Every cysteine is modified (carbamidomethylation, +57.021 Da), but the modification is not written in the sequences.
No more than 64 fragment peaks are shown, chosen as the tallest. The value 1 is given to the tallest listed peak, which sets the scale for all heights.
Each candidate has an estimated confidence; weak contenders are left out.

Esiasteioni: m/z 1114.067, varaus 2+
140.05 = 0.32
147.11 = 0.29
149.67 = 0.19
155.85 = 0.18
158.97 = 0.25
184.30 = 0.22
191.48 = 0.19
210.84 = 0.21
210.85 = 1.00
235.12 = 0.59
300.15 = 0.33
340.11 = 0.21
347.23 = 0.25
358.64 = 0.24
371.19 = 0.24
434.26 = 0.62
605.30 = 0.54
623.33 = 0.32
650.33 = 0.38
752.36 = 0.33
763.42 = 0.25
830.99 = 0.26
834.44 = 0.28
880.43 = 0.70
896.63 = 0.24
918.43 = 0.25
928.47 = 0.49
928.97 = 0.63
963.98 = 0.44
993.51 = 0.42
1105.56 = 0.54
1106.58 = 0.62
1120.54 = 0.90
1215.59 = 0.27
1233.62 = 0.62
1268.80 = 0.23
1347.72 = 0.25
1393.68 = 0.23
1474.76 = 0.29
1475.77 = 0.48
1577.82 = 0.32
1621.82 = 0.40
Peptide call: IADAPHFQILGNDAITDSTVK selected as M+1
Match probability: 90%
Modifications: none
Chemical formula: C98H156N26O33
Intensity explained: 67%
Stretches of unproven order: I1-D3, P5-H6, G11-D13, T16-D17, T19-V20
Fragment matches:
140.05 = 0.32 = none
147.11 = 0.29 = y1
149.67 = 0.19 = none
155.85 = 0.18 = none
158.97 = 0.25 = none
184.30 = 0.22 = none
191.48 = 0.19 = none
210.84 = 0.21 = none
210.85 = 1.00 = none
235.12 = 0.59 = int. PH
300.15 = 0.33 = b3
340.11 = 0.21 = none
347.23 = 0.25 = y3
358.64 = 0.24 = none
371.19 = 0.24 = b4
434.26 = 0.62 = y4
605.30 = 0.54 = b6
623.33 = 0.32 = int. PHFQI
650.33 = 0.38 = y6
752.36 = 0.33 = b7
763.42 = 0.25 = y7
830.99 = 0.26 = none
834.44 = 0.28 = y8
880.43 = 0.70 = b8
896.63 = 0.24 = none
918.43 = 0.25 = none
928.47 = 0.49 = y17^2
928.97 = 0.63 = y17^2 iso1
963.98 = 0.44 = y18^2
993.51 = 0.42 = b9
1105.56 = 0.54 = none
1106.58 = 0.62 = b10
1120.54 = 0.90 = y11
1215.59 = 0.27 = y12-H2O
1233.62 = 0.62 = y12
1268.80 = 0.23 = none
1347.72 = 0.25 = none
1393.68 = 0.23 = none
1474.76 = 0.29 = y14
1475.77 = 0.48 = y14 iso1
1577.82 = 0.32 = none
1621.82 = 0.40 = y15

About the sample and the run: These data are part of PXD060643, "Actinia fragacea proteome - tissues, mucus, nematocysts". In terms of species, the sample is from Actinia fragacea. Digestion enzyme: trypsin. Measurements were performed with Q Exactive HF as the instrument.